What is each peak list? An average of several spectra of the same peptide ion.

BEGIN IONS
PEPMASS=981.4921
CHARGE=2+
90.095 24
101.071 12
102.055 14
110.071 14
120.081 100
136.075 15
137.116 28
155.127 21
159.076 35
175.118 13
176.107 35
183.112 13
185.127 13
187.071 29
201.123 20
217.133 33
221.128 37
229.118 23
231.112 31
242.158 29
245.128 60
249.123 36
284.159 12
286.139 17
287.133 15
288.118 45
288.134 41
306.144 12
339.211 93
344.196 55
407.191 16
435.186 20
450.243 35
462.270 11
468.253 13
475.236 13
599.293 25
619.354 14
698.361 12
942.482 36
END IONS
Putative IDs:
1. FTGEVSLTGQPFVMEPSK(+8) (0.99)
Modified residues: a heavy SILAC label on K18 | Theoretical neutral mass: 1960.9696 Da | Share of listed intensity explained: 86% | Cleavages seen: 10 of 17 | Organism: Escherichia coli | Order not shown by the fragments: F1-T2, V5-Q10, P11-F12
Assignments: F immonium 120.081; y3 339.211; int. PF 245.128; int. PFV 344.196; int. TGE 288.118; b3-H2O 288.134; a2 221.128; b2 249.123; y8 942.482; int. TG 159.076; y4-H2O 450.243; int. PF-CO 217.133; b2-H2O 231.112; y2 242.158; int. GE 187.071; y1-H2O 137.116; y5 599.293; int. EV 229.118; y1 155.127; int. SL 201.123; b4 435.186; int. GEV 286.139; a4 407.191; int. TGQ 287.133; E immonium 102.055; int. SL-H2O 183.112; int. PFVM 475.236; y4 468.253; y6 698.361; b3 306.144; Q immonium 101.071

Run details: The sample analysed here came from Escherichia coli. The experiment used HCD for fragmentation.